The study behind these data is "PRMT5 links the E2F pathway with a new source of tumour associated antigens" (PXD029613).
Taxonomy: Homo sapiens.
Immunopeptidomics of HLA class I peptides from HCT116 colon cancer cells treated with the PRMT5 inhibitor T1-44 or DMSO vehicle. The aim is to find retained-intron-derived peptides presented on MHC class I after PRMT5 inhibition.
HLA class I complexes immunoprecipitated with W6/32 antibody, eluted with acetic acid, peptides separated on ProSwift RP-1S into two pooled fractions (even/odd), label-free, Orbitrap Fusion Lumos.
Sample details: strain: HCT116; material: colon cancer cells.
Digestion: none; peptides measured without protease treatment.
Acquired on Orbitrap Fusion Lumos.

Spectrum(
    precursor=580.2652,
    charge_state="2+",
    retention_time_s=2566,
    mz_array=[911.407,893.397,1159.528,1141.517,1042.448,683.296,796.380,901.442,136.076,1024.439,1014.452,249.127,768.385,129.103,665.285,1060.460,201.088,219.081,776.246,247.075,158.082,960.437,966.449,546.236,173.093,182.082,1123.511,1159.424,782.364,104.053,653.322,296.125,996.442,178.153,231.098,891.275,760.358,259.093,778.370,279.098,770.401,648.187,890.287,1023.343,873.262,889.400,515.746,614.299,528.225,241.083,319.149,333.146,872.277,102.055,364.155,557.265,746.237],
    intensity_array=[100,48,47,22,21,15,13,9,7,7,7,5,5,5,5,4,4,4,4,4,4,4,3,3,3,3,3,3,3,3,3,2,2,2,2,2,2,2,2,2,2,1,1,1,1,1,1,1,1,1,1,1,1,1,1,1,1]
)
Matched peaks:
| m/z | ion |
|---|---|
| 102.055 | a(1)+ |
| 104.053 | Imm-M |
| 219.081 | int. DM-CO |
| 231.098 | a(2)+ |
| 241.083 | b(2)-H2O+ |
| 247.075 | int. DM |
| 249.127 | y(2)+ |
| 259.093 | b(2)+ |
| 333.146 | b(5)-H2O++ |
| 364.155 | y(3)+ |
| 515.746 | y(8)++ |
| 528.225 | b(4)-H2O+ |
| 546.236 | b(4)+ |
| 614.299 | y(5)+ |
| 665.285 | b(5)-H2O+ |
| 683.296 | b(5)+ |
| 768.385 | a(6)+ |
| 770.401 | y(6)+ |
| 778.370 | b(6)-H2O+ |
| 796.380 | b(6)+ |
| 893.397 | b(7)-H2O+ |
| 901.442 | y(7)+ |
| 911.407 | b(7)+ |
| 1014.452 | a(8)+ |
| 1024.439 | b(8)-H2O+ |
| 1042.448 | b(8)+ |
| 1159.528 | precursor+ |
First choice: EEMRHIDMV
ID confidence: confident, 99%
Other possibilities: -
Mods: none
Molecular formula: C47H78N14O16S2
Share of listed intensity explained: 76%
From protein: Hexokinase-2 (HK2, P52789)
Position in protein: 240-248
Organism: Homo sapiens
Measured neutral mass: 1158.516 Da